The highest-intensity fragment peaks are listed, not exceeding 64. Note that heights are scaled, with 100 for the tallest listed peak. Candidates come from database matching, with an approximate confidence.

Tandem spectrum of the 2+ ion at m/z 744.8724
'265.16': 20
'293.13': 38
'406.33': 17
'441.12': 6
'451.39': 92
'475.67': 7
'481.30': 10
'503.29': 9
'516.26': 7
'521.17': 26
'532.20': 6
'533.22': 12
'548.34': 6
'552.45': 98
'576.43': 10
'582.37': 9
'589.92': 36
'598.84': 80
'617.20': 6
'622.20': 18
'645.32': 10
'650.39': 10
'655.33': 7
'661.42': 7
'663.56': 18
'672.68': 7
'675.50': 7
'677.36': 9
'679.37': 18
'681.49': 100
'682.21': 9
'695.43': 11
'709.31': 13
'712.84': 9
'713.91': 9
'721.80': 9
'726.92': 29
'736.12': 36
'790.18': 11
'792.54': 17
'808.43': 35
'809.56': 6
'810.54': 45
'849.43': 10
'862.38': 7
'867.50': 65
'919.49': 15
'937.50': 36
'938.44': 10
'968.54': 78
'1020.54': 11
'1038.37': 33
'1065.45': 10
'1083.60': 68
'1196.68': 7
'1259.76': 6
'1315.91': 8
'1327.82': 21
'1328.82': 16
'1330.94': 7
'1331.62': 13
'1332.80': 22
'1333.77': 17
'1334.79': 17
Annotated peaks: 451.39: y1 +K[TMTpro], 552.45: y2 +T, 681.49: y3 +E, 810.54: y4 +E, 867.50: y5 +G, 968.54: y6 +T, 1083.60: y7 +D, 1196.68: y8 +I, 598.84: y8^2, 663.56: y9^2 +E, 293.13: b2 +YE, 406.33: b3 +I, 521.17: b4 +D, 622.20: b5 +T, 679.37: b6 +G, 808.43: b7 +E, 937.50: b8 +E, 1038.37: b9 +T, 792.54: y4-18, 849.43: y5-18, 503.29: b4-18, 661.42: b6-18, 919.49: b8-18, 1020.54: b9-18, 265.16: a2, 736.12: parent-18^2, 809.56: b7 iso1, 938.44: b8 iso1
Ranked matches: {"YEIDTGEETK[TMTpro]": 0.99}
Mods: a TMTpro tag on K10; Formula: C58[13C]7H102N12[15N]2O25; Calculated mass: 1487.7316 Da; Share of listed intensity explained: 71%; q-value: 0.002; Species: Homo sapiens; Measured neutral mass: 1487.730 Da; Order taken from the database: none

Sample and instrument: Derived from Homo sapiens. Experimental condition: strain: HEK293T; material: cell lysate, soluble fraction after heating; treatment: thermal gradient 42-62 °C (PISA); fraction: 2. The enzyme used for digestion was trypsin. Which instrument and fragmentation? Orbitrap Eclipse and CID. Low-resolution MS/MS; allow 0.5 m/z on fragment masses.